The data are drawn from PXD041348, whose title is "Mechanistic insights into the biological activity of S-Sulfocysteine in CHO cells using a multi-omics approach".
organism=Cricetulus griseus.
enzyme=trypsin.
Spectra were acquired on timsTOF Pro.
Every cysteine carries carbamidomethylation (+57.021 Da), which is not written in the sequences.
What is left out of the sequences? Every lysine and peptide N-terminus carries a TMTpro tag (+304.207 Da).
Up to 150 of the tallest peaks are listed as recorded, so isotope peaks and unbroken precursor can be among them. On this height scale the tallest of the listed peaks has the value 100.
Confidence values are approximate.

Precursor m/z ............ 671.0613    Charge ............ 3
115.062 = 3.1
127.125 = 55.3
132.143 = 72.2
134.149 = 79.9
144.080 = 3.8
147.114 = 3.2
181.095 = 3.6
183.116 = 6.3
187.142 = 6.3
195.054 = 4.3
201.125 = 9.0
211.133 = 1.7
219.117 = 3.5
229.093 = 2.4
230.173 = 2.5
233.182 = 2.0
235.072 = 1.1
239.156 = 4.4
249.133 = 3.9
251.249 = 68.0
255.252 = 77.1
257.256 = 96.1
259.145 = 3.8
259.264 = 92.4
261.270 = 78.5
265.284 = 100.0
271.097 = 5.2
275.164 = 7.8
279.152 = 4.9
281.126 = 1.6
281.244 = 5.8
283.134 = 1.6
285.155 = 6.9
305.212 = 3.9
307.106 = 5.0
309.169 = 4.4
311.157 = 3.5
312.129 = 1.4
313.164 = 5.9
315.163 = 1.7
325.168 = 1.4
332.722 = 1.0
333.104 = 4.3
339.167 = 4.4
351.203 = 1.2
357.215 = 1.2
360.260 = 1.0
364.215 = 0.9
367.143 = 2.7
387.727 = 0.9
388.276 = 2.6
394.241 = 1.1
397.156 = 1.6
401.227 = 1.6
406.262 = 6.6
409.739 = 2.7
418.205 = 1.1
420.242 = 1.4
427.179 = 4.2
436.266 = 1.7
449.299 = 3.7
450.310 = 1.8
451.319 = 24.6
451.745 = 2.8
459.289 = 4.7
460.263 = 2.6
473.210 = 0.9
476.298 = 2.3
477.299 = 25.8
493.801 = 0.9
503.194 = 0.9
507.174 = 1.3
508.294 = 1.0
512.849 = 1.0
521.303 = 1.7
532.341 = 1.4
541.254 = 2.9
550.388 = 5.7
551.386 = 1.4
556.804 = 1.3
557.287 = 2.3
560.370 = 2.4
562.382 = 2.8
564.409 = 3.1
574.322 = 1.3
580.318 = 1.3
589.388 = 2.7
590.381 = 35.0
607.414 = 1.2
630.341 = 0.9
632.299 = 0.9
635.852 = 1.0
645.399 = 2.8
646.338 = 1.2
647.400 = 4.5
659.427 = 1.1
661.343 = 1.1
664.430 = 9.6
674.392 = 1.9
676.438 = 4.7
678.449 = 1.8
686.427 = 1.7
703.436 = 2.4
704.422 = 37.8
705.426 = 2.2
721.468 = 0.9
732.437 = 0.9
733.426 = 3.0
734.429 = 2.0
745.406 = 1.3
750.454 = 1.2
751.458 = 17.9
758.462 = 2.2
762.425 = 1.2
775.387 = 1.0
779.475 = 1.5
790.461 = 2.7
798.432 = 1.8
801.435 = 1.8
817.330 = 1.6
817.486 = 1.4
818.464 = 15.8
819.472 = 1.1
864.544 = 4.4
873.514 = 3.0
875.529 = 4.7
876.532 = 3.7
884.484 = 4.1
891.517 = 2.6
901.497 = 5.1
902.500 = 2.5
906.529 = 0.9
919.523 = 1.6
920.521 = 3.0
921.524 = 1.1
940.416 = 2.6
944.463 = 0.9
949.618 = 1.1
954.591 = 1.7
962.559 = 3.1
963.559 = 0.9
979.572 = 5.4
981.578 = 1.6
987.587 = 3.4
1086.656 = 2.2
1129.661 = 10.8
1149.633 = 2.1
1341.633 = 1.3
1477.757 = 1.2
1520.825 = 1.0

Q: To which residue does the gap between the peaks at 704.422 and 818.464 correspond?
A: Gap: 114.042 | Match: asparagine (N) | Residue mass: 114.043

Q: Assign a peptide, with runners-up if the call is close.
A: TALNNTLDLSNVK
Certainty: 99%
Not ruled out: nothing close

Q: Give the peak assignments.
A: {"127.125": "tag reporter", "132.143": "tag reporter", "134.149": "tag reporter", "305.212": "intact tag", "315.163": "internal-LSN", "332.722": "y(3)++", "406.262": "b(1)+", "449.299": "a(2)+", "451.319": "y(1)+", "459.289": "b(2)-H2O+", "477.299": "b(2)+", "550.388": "y(2)+", "551.386": "y(2)+ iso1", "562.382": "a(3)+", "590.381": "b(3)+", "647.400": "y(3)-NH3+", "664.430": "y(3)+", "704.422": "b(4)+", "705.426": "b(4)+ iso1", "751.458": "y(4)+", "801.435": "b(5)-NH3+", "818.464": "b(5)+", "819.472": "b(5)+ iso1", "864.544": "y(5)+", "891.517": "a(6)+", "901.497": "b(6)-H2O+", "902.500": "b(6)-H2O+ iso1", "919.523": "b(6)+", "979.572": "y(6)+"}

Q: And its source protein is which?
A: WASH complex subunit 5 (Washc5, A0A9J7K1W0), residues 312 to 324.

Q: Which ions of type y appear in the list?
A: y1, y2, y3, y4, y5 and y6.

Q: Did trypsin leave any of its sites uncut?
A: None present.